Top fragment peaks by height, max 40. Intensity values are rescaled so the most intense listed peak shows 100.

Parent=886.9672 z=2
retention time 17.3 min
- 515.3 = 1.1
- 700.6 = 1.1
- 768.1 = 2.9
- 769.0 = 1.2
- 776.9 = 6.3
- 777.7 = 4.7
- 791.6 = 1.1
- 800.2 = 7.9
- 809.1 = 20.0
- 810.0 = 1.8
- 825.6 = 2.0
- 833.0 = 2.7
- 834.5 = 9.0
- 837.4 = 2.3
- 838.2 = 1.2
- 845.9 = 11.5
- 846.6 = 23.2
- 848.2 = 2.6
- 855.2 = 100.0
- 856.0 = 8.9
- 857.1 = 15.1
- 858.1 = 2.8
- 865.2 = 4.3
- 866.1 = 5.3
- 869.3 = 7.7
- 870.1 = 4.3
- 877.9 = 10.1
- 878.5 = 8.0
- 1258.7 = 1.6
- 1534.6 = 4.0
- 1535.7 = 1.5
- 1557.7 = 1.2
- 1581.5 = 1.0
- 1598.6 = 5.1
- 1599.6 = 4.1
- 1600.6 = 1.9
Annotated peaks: 515.3 y4, 1258.7 b13, 1598.6 b16, 834.5 y16-H2O(2+), 877.9 p-H2O(2+), 1599.6 b16+i
Leading candidate: SIGTANRPM[Oxidation]GAGEALRR, 60%
Precursor neutral mass: 1771.920 Da

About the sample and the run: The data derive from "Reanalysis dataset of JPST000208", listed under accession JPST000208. Biological source: Homo sapiens. The sample: material: cultured cells; health: colorectal cancer; mixed cell lines: SW480 (non-metastatic) and SW620 (metastatic). Proteins were subjected to digestion with trypsin. Data were collected on LTQ Orbitrap Velos. Fragment m/z values are accurate only to about 0.5.